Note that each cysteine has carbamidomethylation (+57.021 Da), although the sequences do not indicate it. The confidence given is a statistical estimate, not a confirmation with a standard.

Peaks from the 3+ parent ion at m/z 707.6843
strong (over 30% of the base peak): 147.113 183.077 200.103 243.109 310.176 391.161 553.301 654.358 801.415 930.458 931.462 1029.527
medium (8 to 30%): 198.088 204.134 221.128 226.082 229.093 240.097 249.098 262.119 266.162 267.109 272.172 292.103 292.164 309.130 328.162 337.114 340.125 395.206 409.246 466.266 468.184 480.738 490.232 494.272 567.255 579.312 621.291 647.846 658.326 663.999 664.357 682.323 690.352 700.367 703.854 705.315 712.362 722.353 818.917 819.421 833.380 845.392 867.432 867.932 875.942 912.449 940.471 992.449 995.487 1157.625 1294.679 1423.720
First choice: [Carbamyl]-AQQNNVEHKVETFSGVYK
Estimated confidence: firm, 99%
Could also be: n/a
Chemical formula: C92H141N27O31
Precursor mass error: +1.1 ppm
Backbone bonds with an ion: 15 of 17
Organism: Homo sapiens
Measured neutral mass: 2120.031 Da
Order not shown by the fragments: A1-Q2, N5-V6
Peak assignments: {"310.18": "y2", "931.46": "y16-NH3 2+", "930.46": "y8", "1029.53": "y9", "147.11": "y1", "243.11": "b2", "801.42": "y7", "553.30": "y5", "226.08": "b2-NH3", "1157.63": "y10", "647.85": "y11 2+", "700.37": "y6", "875.94": "y15 2+", "466.27": "y4", "266.16": "int HK", "249.10": "int EH-H2O", "328.16": "int NNV", "995.49": "y17-NH3 2+", "292.16": "y2-H2O", "1294.68": "y11", "229.09": "int NN", "867.93": "y15-NH3 2+ iso1", "494.27": "int VEHK", "819.42": "y14 2+ iso1", "468.18": "b4-NH3", "703.85": "y12-NH3 2+", "1423.72": "y12", "267.11": "int EH", "712.36": "y12 2+", "579.31": "y10 2+", "818.92": "y14 2+", "867.43": "y15-NH3 2+", "912.45": "y8-H2O", "409.25": "y3", "395.21": "int EHK"}

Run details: The sample originates from Homo sapiens. Conditions of this sample: material: lung tissue; clinical group: lung squamous cell carcinoma tumor; method: label-free LC-MS/MS, Q Exactive, basic reversed-phase fractionation; fraction: bRPLC fraction 01. The digest was prepared with trypsin. Fragmented using HCD.